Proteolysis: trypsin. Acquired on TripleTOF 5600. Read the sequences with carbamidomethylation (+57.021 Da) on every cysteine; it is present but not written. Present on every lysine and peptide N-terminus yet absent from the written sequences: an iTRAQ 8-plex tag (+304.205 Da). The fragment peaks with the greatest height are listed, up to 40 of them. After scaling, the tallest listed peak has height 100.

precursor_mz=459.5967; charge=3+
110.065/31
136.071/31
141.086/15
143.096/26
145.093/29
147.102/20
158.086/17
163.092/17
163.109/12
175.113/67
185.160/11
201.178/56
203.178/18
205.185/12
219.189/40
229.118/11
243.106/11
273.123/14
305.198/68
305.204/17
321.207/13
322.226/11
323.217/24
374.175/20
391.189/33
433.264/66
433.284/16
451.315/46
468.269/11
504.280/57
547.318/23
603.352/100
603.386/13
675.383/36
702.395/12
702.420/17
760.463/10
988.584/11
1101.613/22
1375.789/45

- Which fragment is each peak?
  603.35 y5, 504.28 y4, 675.38 b3, 547.32 b2, 374.18 y3-NH3, 702.42 y6, 273.12 y2-NH3

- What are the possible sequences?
  QNQVVITDR
How sure: very high, 99%
Next best: -

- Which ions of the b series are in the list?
  b2 and b3.

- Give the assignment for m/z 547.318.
  That's b2 at m/z 547.318, in other words the first 2 residues (QN), charge 1+.

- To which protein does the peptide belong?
  ATP-dependent 6-phosphofructokinase (PFK, A0A445BU22), residues 430 to 438.